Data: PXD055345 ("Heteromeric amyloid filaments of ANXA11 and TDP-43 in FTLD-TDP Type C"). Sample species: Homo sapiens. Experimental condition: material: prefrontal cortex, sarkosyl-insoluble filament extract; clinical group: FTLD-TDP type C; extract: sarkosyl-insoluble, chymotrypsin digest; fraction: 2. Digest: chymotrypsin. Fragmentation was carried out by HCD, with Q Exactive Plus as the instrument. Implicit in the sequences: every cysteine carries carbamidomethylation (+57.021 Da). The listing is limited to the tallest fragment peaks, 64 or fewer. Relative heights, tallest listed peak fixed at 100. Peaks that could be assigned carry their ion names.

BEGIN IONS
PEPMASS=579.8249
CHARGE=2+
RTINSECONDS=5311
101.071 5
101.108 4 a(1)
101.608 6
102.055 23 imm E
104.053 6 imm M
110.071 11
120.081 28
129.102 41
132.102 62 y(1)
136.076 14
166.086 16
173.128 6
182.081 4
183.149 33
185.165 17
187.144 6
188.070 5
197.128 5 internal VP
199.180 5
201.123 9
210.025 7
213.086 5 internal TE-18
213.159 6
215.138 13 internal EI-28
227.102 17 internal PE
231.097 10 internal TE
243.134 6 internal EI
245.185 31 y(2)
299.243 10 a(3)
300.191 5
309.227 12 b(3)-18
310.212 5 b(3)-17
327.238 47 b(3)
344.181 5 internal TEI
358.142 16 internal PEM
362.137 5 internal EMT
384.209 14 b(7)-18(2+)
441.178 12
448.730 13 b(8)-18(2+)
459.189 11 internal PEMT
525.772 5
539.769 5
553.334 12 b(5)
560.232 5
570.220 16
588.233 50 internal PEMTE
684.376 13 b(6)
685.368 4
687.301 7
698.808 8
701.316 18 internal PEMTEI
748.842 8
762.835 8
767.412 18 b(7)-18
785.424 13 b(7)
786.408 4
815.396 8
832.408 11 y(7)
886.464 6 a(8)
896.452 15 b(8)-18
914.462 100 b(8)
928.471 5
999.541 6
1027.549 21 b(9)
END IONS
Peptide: KVVPEMTEIL - high
Error: -1.2 ppm | Explained intensity: 65% | Bonds covered: 6 of 9 | Protein's organism: Homo sapiens | Measured neutral mass: 1157.635 Da